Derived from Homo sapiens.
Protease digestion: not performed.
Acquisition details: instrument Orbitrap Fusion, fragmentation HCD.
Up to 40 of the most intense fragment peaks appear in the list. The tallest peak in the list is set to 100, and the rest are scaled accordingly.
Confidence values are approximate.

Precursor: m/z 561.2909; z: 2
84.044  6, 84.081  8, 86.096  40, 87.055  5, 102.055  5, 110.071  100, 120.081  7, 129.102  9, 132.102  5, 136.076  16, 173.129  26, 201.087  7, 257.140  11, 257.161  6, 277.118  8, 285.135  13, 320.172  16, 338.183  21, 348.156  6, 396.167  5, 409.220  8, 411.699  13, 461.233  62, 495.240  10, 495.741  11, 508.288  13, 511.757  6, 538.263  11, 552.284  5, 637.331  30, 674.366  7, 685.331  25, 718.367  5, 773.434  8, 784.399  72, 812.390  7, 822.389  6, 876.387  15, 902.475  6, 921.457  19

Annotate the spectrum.
508.29 = y(4); 637.33 = y(5); 784.40 = y(6); 921.46 = y(7); 461.23 = y(7)^2; 338.18 = b(3); 685.33 = b(6); 257.16 = y(2)-17; 320.17 = b(3)-18; 173.13 = a(2); 552.28 = parent-18^2; 201.09 = internal-EA; 257.14 = internal-HF-28; 277.12 = internal-FE; 285.14 = internal-HF; 348.16 = internal-FEA; 84.04 = immonium E-18; 86.10 = immonium L/I; 102.06 = immonium E; 110.07 = immonium H; 120.08 = immonium F; 136.08 = immonium Y

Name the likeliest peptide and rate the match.
SIHFEAYRV
Confidence: very high

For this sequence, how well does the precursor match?
Referenced to the computed m/z of 561.2905, the error is +0.6 ppm.